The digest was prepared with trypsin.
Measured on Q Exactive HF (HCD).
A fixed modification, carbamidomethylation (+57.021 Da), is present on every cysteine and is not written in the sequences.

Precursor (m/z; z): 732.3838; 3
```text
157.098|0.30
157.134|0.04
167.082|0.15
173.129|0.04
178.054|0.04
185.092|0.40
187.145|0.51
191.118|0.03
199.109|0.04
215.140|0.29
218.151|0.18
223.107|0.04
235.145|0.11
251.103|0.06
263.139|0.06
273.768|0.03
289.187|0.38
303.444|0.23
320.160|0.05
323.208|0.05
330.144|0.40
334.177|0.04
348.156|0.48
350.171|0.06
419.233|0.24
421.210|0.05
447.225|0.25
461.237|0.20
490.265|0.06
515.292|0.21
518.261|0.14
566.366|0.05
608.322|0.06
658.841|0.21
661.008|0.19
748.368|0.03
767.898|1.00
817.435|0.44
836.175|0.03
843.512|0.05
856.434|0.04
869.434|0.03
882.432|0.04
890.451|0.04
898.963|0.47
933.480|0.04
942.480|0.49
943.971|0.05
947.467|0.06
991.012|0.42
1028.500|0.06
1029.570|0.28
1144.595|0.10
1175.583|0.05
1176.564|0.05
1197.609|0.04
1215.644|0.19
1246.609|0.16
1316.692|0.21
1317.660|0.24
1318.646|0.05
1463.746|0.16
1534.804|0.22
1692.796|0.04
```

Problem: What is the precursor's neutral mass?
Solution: Take the m/z, subtract 1.00728, multiply what remains by 3, and you get 2194.130 Da.

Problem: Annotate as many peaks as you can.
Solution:
ion	m/z
y2 +AK	218.151
y3 +A	289.187
y5 +GD	461.237
y8 +RLI	843.512
y10 +GE	1029.570
y10++	515.292
y11 +D	1144.595
y12 +A	1215.644
y12++	608.322
y13 +T	1316.692
y13++	658.841
y14 +F	1463.746
y15 +A	1534.804
y15++	767.898
y16++ +V	817.435
y17++ +Y	898.963
y18++ +S	942.480
y19++ +P	991.012
y19+++	661.008
b2 +IT	215.140
y12-H2O	1197.609
y17-NH3++	890.451
y18-H2O++	933.480
a2	187.145
internal PS-CO	157.098
internal PS-H2O	167.082
internal PS	185.092
internal TP	199.109
internal SY-CO	223.107
internal YV-CO	235.145
internal SY	251.103
internal YV	263.139
internal AFT	320.160
internal PSY-H2O	330.144
internal YVA	334.177
internal PSY	348.156
internal SYV	350.171
internal VAFT	419.233
internal SYVA	421.210
internal PSYV	447.225
internal PSYVA	518.261

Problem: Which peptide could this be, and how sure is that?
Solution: ITPSYVAFTADGERLIGDAAK
Reliability: very high, 99%
Competing matches: -